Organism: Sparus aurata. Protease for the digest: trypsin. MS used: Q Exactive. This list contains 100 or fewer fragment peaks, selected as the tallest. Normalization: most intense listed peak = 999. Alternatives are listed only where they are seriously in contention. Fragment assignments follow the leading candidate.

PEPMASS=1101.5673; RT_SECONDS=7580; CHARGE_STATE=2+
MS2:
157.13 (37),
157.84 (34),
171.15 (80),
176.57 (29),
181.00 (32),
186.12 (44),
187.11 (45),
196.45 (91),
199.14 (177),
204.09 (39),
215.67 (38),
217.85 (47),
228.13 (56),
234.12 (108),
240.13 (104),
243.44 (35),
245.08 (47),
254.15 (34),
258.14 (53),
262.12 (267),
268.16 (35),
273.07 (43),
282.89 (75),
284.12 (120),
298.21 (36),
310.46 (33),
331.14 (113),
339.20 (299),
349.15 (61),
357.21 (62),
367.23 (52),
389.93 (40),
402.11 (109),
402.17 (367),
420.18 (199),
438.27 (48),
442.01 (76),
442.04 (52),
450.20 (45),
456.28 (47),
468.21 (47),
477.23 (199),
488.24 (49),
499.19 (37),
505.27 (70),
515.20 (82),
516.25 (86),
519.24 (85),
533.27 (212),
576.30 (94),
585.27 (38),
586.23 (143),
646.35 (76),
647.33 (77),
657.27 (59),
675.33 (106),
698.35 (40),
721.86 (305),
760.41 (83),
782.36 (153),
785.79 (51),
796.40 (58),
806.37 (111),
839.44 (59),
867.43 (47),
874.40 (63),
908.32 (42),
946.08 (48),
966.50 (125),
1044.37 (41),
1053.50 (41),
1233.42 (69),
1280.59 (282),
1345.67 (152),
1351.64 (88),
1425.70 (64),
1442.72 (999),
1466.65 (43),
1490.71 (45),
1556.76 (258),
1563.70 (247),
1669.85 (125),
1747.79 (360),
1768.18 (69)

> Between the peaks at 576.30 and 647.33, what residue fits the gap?
Gap 71.03: alanine (A), residue mass 71.04.

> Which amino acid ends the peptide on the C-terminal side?
Lysine (K)

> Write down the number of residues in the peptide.
Peptide length = 21 residues.

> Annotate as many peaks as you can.
y5	477.23
y6	576.30
y7	647.33
y13	1345.67
y14^2	721.86
y15	1556.76
y16	1669.85
b2	262.12
b3	349.15
b4	420.18
b5	533.27
b6	646.35
y2-H2O	258.14
y14-NH3	1425.70
b3-H2O	331.14
b4-H2O	402.17
b5-NH3	516.25
b8-H2O	839.44
a2	234.12
a5	505.27
int(IN)	228.13
int(IINP)	438.27

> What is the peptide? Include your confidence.
NFSAIINPPQSC(cam)ILAVGGSEK (prob. 0.99)
Another precursor seems to contribute: VVVSAPSPDAPMFVMGVNEEK (2+, m/z 1102.04): b2 199.14, b3 298.21, b5 456.28, y4 519.24, y6 675.33, y7 806.37, y11 1280.59, y12 1351.64, y13 1466.65, y14 1563.70, y16 1747.79